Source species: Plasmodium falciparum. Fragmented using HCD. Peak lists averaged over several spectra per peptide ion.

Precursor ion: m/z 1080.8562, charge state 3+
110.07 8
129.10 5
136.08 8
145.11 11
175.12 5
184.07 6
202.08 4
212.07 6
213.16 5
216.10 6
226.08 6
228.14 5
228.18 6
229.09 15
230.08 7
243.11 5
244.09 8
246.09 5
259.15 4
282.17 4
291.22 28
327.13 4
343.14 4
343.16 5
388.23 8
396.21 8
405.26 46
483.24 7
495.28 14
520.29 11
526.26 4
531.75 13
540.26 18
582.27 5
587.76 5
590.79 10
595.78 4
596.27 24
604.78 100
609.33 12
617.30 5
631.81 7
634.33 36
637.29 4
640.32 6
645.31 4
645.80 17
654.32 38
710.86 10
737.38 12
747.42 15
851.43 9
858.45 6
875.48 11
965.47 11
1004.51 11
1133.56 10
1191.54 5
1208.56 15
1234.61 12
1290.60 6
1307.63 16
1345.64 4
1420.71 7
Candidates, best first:
1. (itraq4)-HNVNQNNNEVIVMNNQTEEQINDNK(itraq4), probability 0.99
Modified residues: an iTRAQ 4-plex tag on the N-terminus and an iTRAQ 4-plex tag on K25
Molecular formula: C126[13C]6H214N42[15N]2O49S
Cleavages seen: 20 of 24
From protein: Metacaspase-2 (MCA2, Q8IL84)
Location: 793-817
What each peak is:
- 291.22: y1
- 405.26: y2
- 520.29: y3
- 634.33: y4
- 747.42: y5
- 875.48: y6
- 1004.51: y7
- 1133.56: y8
- 1234.61: y9
- 282.17: b1
- 396.21: b2
- 495.28: b3
- 609.33: b4
- 737.38: b5
- 851.43: b6
- 965.47: b7
- 483.24: b7^2
- 540.26: b8^2
- 1208.56: b9
- 604.78: b9^2
- 1307.63: b10
- 654.32: b10^2
- 1420.71: b11
- 710.86: b11^2
- 388.23: y2-NH3
- 617.30: y4-NH3
- 858.45: y6-NH3
- 1345.64: y10-NH3
- 531.75: b8-NH3^2
- 1191.54: b9-NH3
- 595.78: b9-H2O^2
- 596.27: b9-NH3^2
- 1290.60: b10-NH3
- 645.31: b10-H2O^2
- 645.80: b10-NH3^2
- 202.08: int ND-CO
- 213.16: int VI
- 216.10: int NE-CO
- 226.08: int NE-H2O
- 228.14: int IN
- 229.09: int NN
- 230.08: int ND
- 243.11: int NQ
- 244.09: int NE
- 246.09: int MN
- 343.14: int NNN
- 343.16: int NEV
- 110.07: immonium H
- 145.11: intact tag